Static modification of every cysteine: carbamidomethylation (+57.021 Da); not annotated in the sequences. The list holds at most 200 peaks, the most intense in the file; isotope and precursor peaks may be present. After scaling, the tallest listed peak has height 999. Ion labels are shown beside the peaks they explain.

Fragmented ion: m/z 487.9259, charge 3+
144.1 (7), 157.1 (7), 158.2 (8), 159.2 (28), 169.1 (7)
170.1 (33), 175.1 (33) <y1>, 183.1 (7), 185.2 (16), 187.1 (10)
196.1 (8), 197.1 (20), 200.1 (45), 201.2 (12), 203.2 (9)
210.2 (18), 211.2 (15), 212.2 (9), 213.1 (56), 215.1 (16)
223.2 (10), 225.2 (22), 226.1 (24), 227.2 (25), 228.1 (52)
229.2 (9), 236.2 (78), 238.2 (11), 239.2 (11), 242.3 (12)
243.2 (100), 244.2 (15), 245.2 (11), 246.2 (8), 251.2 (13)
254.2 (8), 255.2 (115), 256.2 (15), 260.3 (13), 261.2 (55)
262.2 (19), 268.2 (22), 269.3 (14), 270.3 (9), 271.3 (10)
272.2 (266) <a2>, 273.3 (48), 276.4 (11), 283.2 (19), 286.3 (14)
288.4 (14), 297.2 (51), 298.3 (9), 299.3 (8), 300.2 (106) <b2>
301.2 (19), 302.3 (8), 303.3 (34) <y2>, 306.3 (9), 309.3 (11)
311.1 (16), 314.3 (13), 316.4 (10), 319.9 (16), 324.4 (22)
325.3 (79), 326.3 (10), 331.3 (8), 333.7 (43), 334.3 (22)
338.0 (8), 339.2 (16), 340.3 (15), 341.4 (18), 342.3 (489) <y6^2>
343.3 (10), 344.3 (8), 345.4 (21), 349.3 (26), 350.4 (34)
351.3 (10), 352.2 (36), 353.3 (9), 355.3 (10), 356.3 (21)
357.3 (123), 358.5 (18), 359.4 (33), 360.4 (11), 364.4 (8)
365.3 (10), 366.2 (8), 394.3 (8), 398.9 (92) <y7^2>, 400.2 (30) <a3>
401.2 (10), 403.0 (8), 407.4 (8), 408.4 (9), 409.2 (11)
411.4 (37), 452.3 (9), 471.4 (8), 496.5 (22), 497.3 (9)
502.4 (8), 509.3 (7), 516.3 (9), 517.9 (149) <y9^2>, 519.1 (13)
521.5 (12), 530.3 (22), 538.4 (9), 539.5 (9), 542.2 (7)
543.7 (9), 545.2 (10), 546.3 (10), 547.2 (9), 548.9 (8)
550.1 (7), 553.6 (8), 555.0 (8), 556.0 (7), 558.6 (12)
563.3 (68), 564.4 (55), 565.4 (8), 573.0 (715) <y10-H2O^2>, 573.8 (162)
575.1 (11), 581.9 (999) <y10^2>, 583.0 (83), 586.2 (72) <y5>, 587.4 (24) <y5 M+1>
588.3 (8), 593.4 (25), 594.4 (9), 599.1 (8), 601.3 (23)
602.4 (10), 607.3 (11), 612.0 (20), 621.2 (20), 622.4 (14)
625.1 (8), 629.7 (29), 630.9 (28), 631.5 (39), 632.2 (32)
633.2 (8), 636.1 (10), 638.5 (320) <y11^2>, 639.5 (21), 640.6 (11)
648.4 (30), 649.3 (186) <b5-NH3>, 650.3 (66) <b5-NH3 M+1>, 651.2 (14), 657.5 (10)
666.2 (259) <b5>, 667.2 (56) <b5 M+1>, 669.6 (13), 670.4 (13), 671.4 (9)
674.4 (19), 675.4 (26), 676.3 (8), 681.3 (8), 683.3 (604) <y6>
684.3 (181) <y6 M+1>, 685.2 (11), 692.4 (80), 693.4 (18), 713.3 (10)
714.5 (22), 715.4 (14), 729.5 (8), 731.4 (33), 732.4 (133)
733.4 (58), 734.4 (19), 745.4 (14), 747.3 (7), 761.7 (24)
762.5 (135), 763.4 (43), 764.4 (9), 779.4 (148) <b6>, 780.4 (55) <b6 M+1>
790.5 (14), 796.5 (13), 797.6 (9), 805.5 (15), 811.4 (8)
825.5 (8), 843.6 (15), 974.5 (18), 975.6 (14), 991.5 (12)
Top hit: WIQTHIPDPAQR
How sure: 99%
PTMs: none; Molecular formula: C66H100N20O18; Theoretical neutral mass: 1460.7524 Da; Matched intensity: 56%; Bonds covered: 8 of 11; Species: Bdellovibrio bacteriovorus; Precursor neutral mass: 1460.756 Da; Residues whose order the peaks leave open: T4-H5, D8-A10

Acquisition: Whole cell extracts or sucrose-gradient fractions digested with LysC/trypsin (iST PreOmics kit); nano-LC C18 with DMSO/formic acid gradients; data-dependent positive mode on Q Exactive (HCD) or LTQ Orbitrap Velos (CID); MaxQuant label-free quantification. Recorded for this sample: organism: Bdellovibrio bacteriovorus; material: cells; extract: sucrose gradient top fraction (soluble cytosolic proteins); method: LTQ Orbitrap Velos, CID, 120 min stepped gradient. Proteolysis: trypsin. Peptide fragmentation: CID. Fragment m/z values are accurate only to about 0.5.